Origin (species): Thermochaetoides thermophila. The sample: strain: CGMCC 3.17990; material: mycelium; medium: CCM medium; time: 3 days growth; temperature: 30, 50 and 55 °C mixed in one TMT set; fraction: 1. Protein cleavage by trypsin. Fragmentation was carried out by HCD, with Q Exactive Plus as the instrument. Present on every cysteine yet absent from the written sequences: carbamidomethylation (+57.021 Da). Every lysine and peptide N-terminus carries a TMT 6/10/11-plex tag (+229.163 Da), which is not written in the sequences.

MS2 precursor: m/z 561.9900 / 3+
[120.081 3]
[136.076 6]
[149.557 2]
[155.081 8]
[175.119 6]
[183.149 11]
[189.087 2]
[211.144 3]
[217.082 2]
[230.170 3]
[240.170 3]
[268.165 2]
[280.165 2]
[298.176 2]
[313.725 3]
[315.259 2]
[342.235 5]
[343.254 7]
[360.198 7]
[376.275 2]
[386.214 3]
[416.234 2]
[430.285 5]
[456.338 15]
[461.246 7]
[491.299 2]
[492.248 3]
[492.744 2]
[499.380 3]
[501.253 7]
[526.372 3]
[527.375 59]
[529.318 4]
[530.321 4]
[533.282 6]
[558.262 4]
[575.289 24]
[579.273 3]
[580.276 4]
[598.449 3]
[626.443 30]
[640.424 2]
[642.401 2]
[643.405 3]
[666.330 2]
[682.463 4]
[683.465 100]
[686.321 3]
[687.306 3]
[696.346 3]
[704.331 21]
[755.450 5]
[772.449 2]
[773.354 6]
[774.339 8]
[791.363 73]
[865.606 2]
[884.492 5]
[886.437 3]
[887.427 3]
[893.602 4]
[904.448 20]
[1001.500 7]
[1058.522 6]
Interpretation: LLAVGPLSENTGQR 99%
Modified residues: only the fixed ones; Chemical formula: C70[13C]4H127N20[15N]O23; Bond coverage: 12 of 13; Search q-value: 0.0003; Protein match: Pyruvate carboxylase (CTHT_0073000, G0SHQ5); Taxon: Chaetomium thermophilum; Precursor neutral mass: 1682.948 Da; Order not fixed by the main ion series: G12-Q13
Assignments:
[120.081 3] = unassigned
[136.076 6] = unassigned
[149.557 2] = unassigned
[155.081 8] = internal GP
[175.119 6] = y1
[183.149 11] = internal PL-CO
[189.087 2] = internal SE-CO
[211.144 3] = internal PL
[217.082 2] = internal SE
[230.170 3] = whole tag
[240.170 3] = unassigned
[268.165 2] = internal GPL
[280.165 2] = internal PLS-H2O
[298.176 2] = internal PLS
[313.725 3] = unassigned
[315.259 2] = a1
[342.235 5] = unassigned
[343.254 7] = b1
[360.198 7] = y3
[376.275 2] = unassigned
[386.214 3] = unassigned
[416.234 2] = unassigned
[430.285 5] = unassigned
[456.338 15] = b2
[461.246 7] = y4
[491.299 2] = unassigned
[492.248 3] = y9-H2O^2+
[492.744 2] = y9-NH3^2+
[499.380 3] = a3
[501.253 7] = y9^2+
[526.372 3] = unassigned
[527.375 59] = b3
[529.318 4] = unassigned
[530.321 4] = unassigned
[533.282 6] = unassigned
[558.262 4] = y5-NH3
[575.289 24] = y5
[579.273 3] = unassigned
[580.276 4] = unassigned
[598.449 3] = a4
[626.443 30] = b4
[640.424 2] = unassigned
[642.401 2] = unassigned
[643.405 3] = unassigned
[666.330 2] = unassigned
[682.463 4] = unassigned
[683.465 100] = b5
[686.321 3] = y6-H2O
[687.306 3] = y6-NH3
[696.346 3] = unassigned
[704.331 21] = y6
[755.450 5] = unassigned
[772.449 2] = unassigned
[773.354 6] = y7-H2O
[774.339 8] = y7-NH3
[791.363 73] = y7
[865.606 2] = a7
[884.492 5] = unassigned
[886.437 3] = y8-H2O
[887.427 3] = y8-NH3
[893.602 4] = b7
[904.448 20] = y8
[1001.500 7] = y9
[1058.522 6] = y10